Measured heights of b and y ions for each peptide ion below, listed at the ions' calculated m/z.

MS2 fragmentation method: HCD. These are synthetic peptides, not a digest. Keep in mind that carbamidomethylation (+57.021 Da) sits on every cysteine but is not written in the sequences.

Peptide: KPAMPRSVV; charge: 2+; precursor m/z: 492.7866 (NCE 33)
118.086 1 y1
226.155 4 b2
428.233 2 b4
428.739 25 y8 2+
434.247 2 b8 2+
557.341 25 y5
688.381 20 y6
759.418 41 y7
856.471 100 y8

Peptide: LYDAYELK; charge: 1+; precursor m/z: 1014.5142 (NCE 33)
147.113 22 y1
260.197 54 y2
277.155 22 b2
389.239 32 y3
392.182 100 b3
463.219 62 b4
552.303 40 y4
623.340 45 y5
626.282 15 b5
738.367 20 y6
755.325 30 b6
901.430 13 y7

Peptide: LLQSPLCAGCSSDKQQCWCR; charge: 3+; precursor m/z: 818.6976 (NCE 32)
175.119 20 y1
227.175 30 b2
335.150 9 y2
355.234 21 b3
442.266 8 b4
521.229 8 y3
677.785 5 y10 2+
681.260 17 y4
757.800 4 y11 2+
786.311 20 y12 2+
809.318 18 y5
821.830 29 y13 2+
901.845 58 y14 2+
937.377 18 y6
958.387 17 y15 2+
1006.913 100 y16 2+
1050.429 67 y17 2+
1065.472 21 y7
1114.459 11 y18 2+
1171.001 5 y19 2+
1180.499 8 y8
1267.531 11 y9
1354.563 9 y10
1571.615 18 y12
1642.652 9 y13
1802.682 5 y14

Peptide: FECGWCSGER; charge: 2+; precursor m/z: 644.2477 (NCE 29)
175.119 13 y1
277.118 36 b2
361.183 8 y3
397.666 2 y6 2+
437.149 13 b3
448.215 22 y4
494.170 2 b4
506.192 37 y8 2+
608.246 56 y5
680.250 2 b5
794.325 27 y6
851.346 68 y7
1011.377 100 y8
1140.420 10 y9

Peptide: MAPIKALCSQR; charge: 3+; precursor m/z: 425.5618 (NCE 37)
175.119 33 y1
203.085 14 b2
275.624 2 y4 2+
303.178 8 y2
390.210 28 y3
431.732 25 y7 2+
488.274 6 y8 2+
536.800 3 y9 2+
550.240 39 y4
572.319 2 y10 2+
663.324 43 y5
734.361 100 y6
862.456 64 y7
975.540 13 y8

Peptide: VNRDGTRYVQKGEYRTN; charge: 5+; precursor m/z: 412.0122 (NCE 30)
133.061 7 y1
234.108 5 y2
390.210 7 y3
400.212 4 b7 2+
419.879 16 y10 3+
434.220 9 y7 2+
481.744 100 b8 2+
524.602 15 y13 3+
553.273 58 y4
682.315 25 y5
739.337 76 y6
867.432 9 y7

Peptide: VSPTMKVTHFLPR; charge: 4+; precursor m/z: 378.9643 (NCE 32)
175.119 26 y1
187.108 15 b2
272.172 46 y2
335.195 27 y5 2+
385.256 38 y3
385.719 17 y6 2+
410.566 4 y10 3+
435.253 12 y7 2+
442.917 33 y11 3+
471.927 4 y12 3+
499.301 48 y8 2+
532.324 100 y4
564.821 29 y9 2+
615.345 46 y10 2+
621.339 3 b11 2+
663.871 4 y11 2+
669.383 46 y5
770.431 73 y6
869.499 50 y7
997.594 18 y8
1128.635 1 y9

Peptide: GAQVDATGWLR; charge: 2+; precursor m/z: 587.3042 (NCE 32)
129.066 32 b2
175.119 13 y1
257.124 66 b3
288.203 9 y2
356.193 8 b4
471.220 2 b5
474.282 6 y3
531.304 30 y4
542.257 2 b6
632.352 31 y5
703.389 44 y6
818.416 100 y7
917.484 58 y8
1045.542 3 y9

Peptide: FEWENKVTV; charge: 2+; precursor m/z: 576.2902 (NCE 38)
118.086 38 y1
219.134 100 y2
277.118 92 b2
446.297 22 y4
463.198 18 b3
560.340 22 y5
592.240 16 b4
689.383 15 y6
706.283 6 b5
875.462 12 y7
933.446 17 b7

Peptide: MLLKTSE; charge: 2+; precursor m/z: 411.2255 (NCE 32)
148.060 28 y1
235.092 19 y2
245.132 32 b2
336.140 29 y3
358.216 3 b3
464.235 88 y4
577.319 100 y5
674.391 3 b6
690.403 36 y6

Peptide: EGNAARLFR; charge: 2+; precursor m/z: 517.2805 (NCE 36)
175.119 89 y1
187.071 12 b2
296.190 4 y4 2+
301.114 19 b3
322.187 30 y2
331.708 5 y5 2+
367.227 11 y6 2+
372.151 6 b4
424.248 7 y7 2+
435.271 44 y3
452.759 100 y8 2+
591.373 1 y4
599.290 17 b6
662.410 2 y5
712.374 12 b7
733.447 1 y6
859.442 26 b8
904.511 1 y8

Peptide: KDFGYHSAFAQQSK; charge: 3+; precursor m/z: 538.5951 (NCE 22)
147.113 6 y1
234.145 12 y2
374.674 50 b6 2+
418.190 44 b7 2+
453.709 44 b8 2+
490.262 6 y4
502.251 12 y9 2+
527.243 75 b9 2+
561.299 25 y5
562.762 6 b10 2+
611.282 12 b5
612.294 12 y11 2+
685.828 38 y12 2+
708.367 38 y6
734.336 19 b13 2+
743.341 100 y13 2+
748.341 12 b6
779.405 19 y7
866.437 25 y8

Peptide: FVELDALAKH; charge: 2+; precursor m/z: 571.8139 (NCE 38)
156.077 100 y1
247.144 69 b2
284.172 37 y2
327.682 3 y6 2+
355.209 31 y3
376.187 21 b3
468.293 12 y4
539.330 19 y5
654.357 22 y6
767.441 15 y7
896.484 26 y8
995.552 4 y9

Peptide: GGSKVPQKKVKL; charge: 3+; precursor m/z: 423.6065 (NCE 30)
115.050 26 b2
132.102 58 y1
260.197 29 y2
308.231 18 y5 2+
330.177 27 b4
420.787 75 y7 2+
429.246 100 b5
455.777 16 b9 2+
470.321 50 y8 2+
487.360 32 y4
505.311 34 b10 2+
534.369 24 y9 2+
569.359 41 b11 2+
577.885 38 y10 2+
606.395 17 y11 2+
615.455 26 y5
840.567 48 y7